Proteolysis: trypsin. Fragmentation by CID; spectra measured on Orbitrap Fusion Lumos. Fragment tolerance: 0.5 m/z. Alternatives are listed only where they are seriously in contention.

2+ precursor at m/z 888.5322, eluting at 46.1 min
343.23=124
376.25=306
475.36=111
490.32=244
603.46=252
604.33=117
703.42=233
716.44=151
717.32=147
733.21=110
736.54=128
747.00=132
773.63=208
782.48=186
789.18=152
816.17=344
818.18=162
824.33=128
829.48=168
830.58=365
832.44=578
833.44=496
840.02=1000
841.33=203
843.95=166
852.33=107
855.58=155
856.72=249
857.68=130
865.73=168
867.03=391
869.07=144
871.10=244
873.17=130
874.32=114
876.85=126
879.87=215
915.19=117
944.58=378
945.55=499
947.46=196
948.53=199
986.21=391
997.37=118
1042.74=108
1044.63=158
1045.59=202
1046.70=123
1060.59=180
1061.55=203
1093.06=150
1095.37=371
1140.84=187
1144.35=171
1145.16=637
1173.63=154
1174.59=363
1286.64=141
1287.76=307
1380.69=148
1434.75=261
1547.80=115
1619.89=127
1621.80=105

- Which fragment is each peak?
  y8+ at 832.44, y9+ +D at 947.46, y10+ +L at 1060.59, y11+ +L at 1173.63, y12+ +I at 1286.64, b1+ +(tmt)-L at 343.23, b2+ +F at 490.32, b3+ +I at 603.46, b4+ +L at 716.44, b5+ +L at 829.48, b6+ +D at 944.58, b7+ +T at 1045.59, b3+ M+1 at 604.33, b7+ M+1 at 1046.70

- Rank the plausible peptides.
  (tmt)-LFILLDTGTTPVTR
Confidence: 99%